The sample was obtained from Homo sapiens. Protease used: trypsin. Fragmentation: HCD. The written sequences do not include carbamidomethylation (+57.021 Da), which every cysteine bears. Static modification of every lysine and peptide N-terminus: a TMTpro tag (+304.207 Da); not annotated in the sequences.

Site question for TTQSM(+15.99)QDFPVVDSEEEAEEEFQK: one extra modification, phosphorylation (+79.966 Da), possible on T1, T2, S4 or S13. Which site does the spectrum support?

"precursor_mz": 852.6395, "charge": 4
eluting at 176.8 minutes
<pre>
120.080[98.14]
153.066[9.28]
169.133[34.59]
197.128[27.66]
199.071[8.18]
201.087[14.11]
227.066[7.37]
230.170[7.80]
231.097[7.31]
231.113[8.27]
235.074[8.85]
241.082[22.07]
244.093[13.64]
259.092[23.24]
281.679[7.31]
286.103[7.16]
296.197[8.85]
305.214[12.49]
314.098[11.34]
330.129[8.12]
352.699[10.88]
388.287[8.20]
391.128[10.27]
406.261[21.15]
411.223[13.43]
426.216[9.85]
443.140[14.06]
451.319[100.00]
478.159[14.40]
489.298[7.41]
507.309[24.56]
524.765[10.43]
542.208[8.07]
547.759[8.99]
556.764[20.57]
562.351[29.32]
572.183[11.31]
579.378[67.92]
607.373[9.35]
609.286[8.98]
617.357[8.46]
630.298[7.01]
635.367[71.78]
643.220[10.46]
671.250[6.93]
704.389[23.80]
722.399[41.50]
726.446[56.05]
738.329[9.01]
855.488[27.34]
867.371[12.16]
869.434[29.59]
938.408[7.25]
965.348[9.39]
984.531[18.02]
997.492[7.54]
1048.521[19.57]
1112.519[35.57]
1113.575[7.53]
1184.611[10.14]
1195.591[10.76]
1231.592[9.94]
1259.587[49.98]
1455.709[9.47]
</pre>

S13 is the site: TTQSM(+15.99)QDFPVVDS(+79.97)EEEAEEEFQK. b4 at 722.399, b7 at 1112.519 and b8 at 1259.587 will fit S13 but will not fit S4. Localization to S13 is in line with b3 at 635.367, b4 at 722.399 and b8 at 1259.587; localization to T2 is not. b3 at 635.367, b4 at 722.399 and b8 at 1259.587 can be explained by S13 but not by T1.

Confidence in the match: confident, 99%
Explained peaks: y1 +K 451.319, y2 +Q 579.378, y3 +F 726.446, y4 +E 855.488, y5 +E 984.531, y6 +E 1113.575, y7 +A 1184.611, b1 +T 406.261, b2 +T 507.309, b3 +Q 635.367, b4 +S 722.399, b5 +M(+15.99) 869.434, b6 +Q 997.492, b7 +D 1112.519, b8 +F 1259.587, b10 +PV 1455.709, y2-NH3 562.351, y2-NH3^2+ 281.679, b2-H2O 489.298, b3-H2O 617.357, b4-H2O 704.389, b7-CH4SO 1048.521, b8-CH4SO 1195.591, a3 607.373, a8 1231.592, internal-PV-CO 169.133, internal-PV 197.128, internal-EA 201.087, internal-EE-CO 231.097, internal-SM(+15.99) 235.074, internal-EE-H2O 241.082, internal-QD 244.093, internal-EE 259.092, internal-PVV 296.197, internal-EEA 330.129, internal-M(+15.99)QD 391.128, internal-PVVD 411.223, internal-SM(+15.99)QD 478.159, immonium F 120.080, tag ion 305.214